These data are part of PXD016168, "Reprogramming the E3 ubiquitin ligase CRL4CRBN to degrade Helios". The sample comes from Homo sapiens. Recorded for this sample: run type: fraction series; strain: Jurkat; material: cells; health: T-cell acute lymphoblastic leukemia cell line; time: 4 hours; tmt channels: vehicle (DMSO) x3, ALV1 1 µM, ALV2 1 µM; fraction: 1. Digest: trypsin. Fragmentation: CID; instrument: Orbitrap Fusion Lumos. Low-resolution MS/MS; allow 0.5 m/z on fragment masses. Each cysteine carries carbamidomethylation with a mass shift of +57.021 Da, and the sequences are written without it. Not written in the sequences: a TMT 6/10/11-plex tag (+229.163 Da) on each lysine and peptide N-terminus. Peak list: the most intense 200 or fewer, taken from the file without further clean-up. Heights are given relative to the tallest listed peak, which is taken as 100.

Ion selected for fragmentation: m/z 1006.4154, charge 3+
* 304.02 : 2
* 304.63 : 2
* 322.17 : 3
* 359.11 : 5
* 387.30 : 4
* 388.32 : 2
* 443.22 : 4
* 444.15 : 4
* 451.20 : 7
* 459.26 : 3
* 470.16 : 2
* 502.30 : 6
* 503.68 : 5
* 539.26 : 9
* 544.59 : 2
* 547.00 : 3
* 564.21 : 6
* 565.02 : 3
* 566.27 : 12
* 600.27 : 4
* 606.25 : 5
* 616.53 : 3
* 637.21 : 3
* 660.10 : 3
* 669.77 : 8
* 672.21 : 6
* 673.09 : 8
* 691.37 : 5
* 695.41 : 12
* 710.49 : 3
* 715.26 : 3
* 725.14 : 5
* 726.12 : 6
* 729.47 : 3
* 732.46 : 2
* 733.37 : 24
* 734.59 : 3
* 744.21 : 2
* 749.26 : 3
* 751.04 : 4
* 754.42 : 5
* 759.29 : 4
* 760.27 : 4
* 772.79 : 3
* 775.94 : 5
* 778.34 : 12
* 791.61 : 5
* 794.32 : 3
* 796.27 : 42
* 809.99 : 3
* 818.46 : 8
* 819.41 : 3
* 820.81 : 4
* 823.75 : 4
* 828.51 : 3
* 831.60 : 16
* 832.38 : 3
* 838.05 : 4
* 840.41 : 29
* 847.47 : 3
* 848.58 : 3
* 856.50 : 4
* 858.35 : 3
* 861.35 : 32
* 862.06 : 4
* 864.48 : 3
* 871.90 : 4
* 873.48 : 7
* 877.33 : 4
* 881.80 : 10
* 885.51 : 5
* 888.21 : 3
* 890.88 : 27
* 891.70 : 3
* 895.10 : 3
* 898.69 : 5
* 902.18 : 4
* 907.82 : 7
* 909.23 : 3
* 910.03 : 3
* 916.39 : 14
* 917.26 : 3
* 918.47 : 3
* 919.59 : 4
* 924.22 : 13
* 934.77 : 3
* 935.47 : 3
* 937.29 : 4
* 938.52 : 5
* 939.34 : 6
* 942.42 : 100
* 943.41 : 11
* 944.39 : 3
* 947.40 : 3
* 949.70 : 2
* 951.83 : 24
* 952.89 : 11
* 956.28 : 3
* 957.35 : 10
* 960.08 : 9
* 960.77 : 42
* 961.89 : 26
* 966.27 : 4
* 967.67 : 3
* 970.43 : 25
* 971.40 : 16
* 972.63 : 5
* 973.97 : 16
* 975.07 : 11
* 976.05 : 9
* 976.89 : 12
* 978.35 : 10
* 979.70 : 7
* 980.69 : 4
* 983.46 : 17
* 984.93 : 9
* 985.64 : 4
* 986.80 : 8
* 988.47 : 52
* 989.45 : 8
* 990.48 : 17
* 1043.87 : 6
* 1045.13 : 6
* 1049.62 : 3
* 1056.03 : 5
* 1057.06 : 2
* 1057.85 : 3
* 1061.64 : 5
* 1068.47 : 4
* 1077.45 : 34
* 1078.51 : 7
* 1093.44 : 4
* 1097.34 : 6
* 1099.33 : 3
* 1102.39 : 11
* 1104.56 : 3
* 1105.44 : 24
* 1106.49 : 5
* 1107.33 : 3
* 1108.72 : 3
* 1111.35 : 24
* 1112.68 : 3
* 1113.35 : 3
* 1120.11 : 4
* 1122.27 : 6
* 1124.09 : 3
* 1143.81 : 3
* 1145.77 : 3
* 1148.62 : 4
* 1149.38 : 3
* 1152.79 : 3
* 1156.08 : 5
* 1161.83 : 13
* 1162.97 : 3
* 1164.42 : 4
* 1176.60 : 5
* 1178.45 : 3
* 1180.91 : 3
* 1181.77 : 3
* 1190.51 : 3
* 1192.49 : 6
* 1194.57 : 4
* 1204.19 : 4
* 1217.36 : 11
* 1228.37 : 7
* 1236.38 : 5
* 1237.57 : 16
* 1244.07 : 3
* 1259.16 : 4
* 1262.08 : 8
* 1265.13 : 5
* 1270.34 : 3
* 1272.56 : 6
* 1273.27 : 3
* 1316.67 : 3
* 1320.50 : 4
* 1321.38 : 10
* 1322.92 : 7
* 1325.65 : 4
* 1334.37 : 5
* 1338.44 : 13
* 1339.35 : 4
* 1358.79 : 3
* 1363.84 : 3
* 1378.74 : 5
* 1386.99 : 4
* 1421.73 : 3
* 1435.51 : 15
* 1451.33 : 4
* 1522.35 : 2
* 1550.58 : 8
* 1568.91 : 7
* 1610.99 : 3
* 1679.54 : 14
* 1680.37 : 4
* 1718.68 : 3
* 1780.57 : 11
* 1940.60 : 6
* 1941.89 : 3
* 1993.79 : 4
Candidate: EMGWQEDSENDETCAPLTEDEM(+15.99)R
ID confidence: confident
Mods: oxidation on M22
Molecular formula: C118[13C]4H186N31[15N]O51S3
Calculated mass: 3016.2211 Da
Precursor error: +1.1 ppm
Explained intensity: 34%
Bonds covered: 16 of 22
Source protein: Vasculin (GPBP1, Q86WP2)
Residues: 391-413
Order not fixed by the main ion series: M2-W4, E9-N10, A15-L17, M22-R23
Annotation: y2 = 322.17, b1 = 359.11, y3 = 451.20, y9(2+) = 539.26, y4 = 566.27, y5 = 695.41, b4 = 733.37, y6-H2O = 778.34, y6 = 796.27, b12-H2O(2+) = 831.60, b5 = 861.35, b13-H2O(2+) = 881.80, b13(2+) = 890.88, y16(2+) = 957.35, y8-H2O = 988.47, y8-H2O iso1 = 989.45, b6 = 990.48, y9 = 1077.45, y9 iso1 = 1078.51, b17-H2O(2+) = 1102.39, b7 = 1105.44, b7 iso1 = 1106.49, b17(2+) = 1111.35, b18(2+) = 1161.83, b8 = 1192.49, y10 = 1237.57, y11 = 1338.44, y11 iso1 = 1339.35, b10 = 1435.51, b11 = 1550.58, b12 = 1679.54, b12 iso1 = 1680.37, b13 = 1780.57